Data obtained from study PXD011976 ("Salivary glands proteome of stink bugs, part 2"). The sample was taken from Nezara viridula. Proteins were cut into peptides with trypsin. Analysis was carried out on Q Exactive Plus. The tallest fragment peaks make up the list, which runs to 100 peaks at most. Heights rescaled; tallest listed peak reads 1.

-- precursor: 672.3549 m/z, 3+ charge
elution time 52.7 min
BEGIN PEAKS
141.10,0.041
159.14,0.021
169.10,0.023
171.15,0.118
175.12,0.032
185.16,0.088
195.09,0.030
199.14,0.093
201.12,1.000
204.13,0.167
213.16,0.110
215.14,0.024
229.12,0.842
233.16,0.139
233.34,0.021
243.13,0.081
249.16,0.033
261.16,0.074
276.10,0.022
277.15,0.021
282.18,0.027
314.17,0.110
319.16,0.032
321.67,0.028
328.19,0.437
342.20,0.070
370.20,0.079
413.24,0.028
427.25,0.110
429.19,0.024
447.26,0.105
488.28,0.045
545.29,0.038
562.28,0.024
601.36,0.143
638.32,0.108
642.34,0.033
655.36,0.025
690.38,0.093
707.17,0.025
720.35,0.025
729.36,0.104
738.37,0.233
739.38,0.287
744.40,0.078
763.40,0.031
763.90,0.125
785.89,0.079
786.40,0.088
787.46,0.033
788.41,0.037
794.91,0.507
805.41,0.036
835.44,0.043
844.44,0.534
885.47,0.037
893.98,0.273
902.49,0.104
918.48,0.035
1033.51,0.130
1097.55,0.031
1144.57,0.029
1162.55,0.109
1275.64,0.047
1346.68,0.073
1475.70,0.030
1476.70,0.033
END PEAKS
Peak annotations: y2 +GK 204.13; y3 +D 319.16; y4 +K 447.26; y5 +D 562.28; y6 +K 690.38; y7 +D 805.41; y8 +I 918.48; y9 +D 1033.51; y10 +E 1162.55; y11 +L 1275.64; y11^2+ 638.32; y12 +A 1346.68; y13^2+ +E 738.37; y14^2+ +L 794.91; y15^2+ +V 844.44; y16^2+ +V 893.98; b2 +DL 229.12; b3 +V 328.19; b4 +V 427.25; y13-H2O^2+ 729.36; y14-H2O^2+ 785.89; y14-NH3^2+ 786.40; y15-H2O^2+ 835.44; y16-NH3^2+ 885.47; a2 201.12; internal VV-CO 171.15; internal LV-CO 185.16; internal VV 199.14; internal LV 213.16; internal LE-CO 215.14; internal LE 243.13; internal LEA 314.17; internal VLEA 413.24
Sequences that fit:
- DLVVLEALEDIDKDKDGK [0.99]
Modified residues: none
Formula: C87H147N21O33
Theoretical neutral mass: 2014.0470 Da
Mass error: -2.1 ppm
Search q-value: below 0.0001
Species: Nezara viridula
Precursor neutral mass: 2014.043 Da
Stretches of unproven order: D1-L2, G17-K18